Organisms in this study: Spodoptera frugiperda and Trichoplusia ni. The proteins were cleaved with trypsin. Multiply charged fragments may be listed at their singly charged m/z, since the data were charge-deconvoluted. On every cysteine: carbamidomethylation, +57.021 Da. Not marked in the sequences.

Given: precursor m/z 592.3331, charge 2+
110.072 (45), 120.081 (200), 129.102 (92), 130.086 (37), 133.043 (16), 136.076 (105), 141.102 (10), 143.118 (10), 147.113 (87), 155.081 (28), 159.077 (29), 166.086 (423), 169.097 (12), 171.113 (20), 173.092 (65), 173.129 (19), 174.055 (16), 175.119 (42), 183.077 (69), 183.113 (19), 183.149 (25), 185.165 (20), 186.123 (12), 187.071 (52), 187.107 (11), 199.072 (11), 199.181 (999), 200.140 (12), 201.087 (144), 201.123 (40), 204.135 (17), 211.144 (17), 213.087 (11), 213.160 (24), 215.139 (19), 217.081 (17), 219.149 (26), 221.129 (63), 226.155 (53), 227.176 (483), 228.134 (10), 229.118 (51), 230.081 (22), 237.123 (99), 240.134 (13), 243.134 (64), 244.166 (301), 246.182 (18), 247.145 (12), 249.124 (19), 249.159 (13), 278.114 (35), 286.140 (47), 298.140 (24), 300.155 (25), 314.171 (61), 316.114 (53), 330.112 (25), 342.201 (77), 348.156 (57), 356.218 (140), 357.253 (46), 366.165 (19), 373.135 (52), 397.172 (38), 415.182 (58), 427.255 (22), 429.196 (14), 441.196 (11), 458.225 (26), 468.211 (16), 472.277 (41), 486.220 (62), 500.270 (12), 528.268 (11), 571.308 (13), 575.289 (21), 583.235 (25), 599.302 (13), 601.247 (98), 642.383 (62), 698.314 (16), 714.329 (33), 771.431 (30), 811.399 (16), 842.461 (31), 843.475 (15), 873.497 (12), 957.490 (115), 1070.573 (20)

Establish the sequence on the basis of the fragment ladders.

The precursor at m/z 592.3331 with charge 2+ has a neutral mass of 1182.652 Da.

Here is the y series, read from the C-terminus and starting from water plus a proton (19.018):
y1 147.113: +128.095 = K
y2 244.166: +97.053 = P
y3 357.253: +113.087 = L/I
y4 472.277: +115.024 = D
y6 642.383: +170.106 = a gap that could be A + V, or G + L/I
y7 771.431: +129.048 = E
y8 842.461: +71.030 = A
y9 957.490: +115.029 = D
y10 1070.573: +113.083 = L/I
End of the y ladder to MH+: 113.09 = L/I

b series (read from the N-terminus; start 1.007, a proton):
b2 227.176: +226.169 = maybe L/I + L/I
b3 342.201: +115.025 = D
b? 599.302: +257.101 = a gap that could be A + W, or C(+57.02) + P, or E + Q

Joining the ladders at b 599.302 and y 642.383: 57.02 = G
Joining the ladders at b 599.302 and y 472.277: 113.09 = L/I

We match the spectrum to LLDAEGIDIPK, calculated mass 1182.650 Da. Telling L from I takes more than these masses.

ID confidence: 0.99
Identified fragments: 199.181 is a2 | 227.176 is b2 | 244.166 is y2 | 201.087 is internal AE | 957.490 is y9 | 129.102 is y1-H2O | 147.113 is y1 | 342.201 is b3 | 183.077 is internal AE-H2O | 173.092 is internal AE-CO | 642.383 is y6 | 415.182 is internal EGID | 226.155 is y2-H2O | 316.114 is internal DAE | 373.135 is internal DAEG | 187.071 is internal DA | 229.118 is internal LD | 286.140 is internal GID | 357.253 is y3 | 472.277 is y4 | 201.123 is internal LD-CO | 130.086 is y1-NH3 | 842.461 is y8 | 771.431 is y7 | 159.077 is internal DA-CO | 183.149 is internal IP-CO | 300.155 is internal LDA | 1070.573 is y10 | 171.113 is internal GI | 211.144 is internal IP | 429.196 is internal LDAE | 599.302 is b6 | 571.308 is a6 | 143.118 is internal GI-CO